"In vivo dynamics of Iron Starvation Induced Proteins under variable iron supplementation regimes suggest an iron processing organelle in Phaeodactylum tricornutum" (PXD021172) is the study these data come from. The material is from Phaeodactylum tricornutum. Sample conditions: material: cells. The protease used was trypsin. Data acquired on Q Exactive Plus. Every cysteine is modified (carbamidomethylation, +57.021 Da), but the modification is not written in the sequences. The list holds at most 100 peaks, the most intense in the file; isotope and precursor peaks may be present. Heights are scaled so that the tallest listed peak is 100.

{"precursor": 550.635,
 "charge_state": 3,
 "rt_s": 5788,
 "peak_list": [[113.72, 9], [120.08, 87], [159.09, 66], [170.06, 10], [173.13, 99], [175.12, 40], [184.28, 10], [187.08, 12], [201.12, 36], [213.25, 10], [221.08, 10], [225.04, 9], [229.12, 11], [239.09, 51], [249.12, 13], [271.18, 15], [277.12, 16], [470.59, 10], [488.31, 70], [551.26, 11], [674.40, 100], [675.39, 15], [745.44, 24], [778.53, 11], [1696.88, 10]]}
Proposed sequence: SIFESLDLAWSILR
Probability: 0.90
Calculated mass: 1648.8825 Da | Share of listed intensity explained: 78% | Bond coverage: 5 of 13 | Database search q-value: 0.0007 | Protein: Vacuolar proton pump subunit B (PHATRDRAFT_24978, B7FQQ8) | Neutral mass: 1648.883 Da | Residues the ladder does not order: S1-I2, F3-L8, S11-L13
Matched peaks: 120.08 -> imm(F), 159.09 -> imm(W), 173.13 -> a2, 175.12 -> y1, 201.12 -> b2, 229.12 -> int. LD, 249.12 -> int. FE-CO, 271.18 -> y2-NH3, 277.12 -> int. FE, 488.31 -> y4, 674.40 -> y5, 675.39 -> y5 isotope, 745.44 -> y6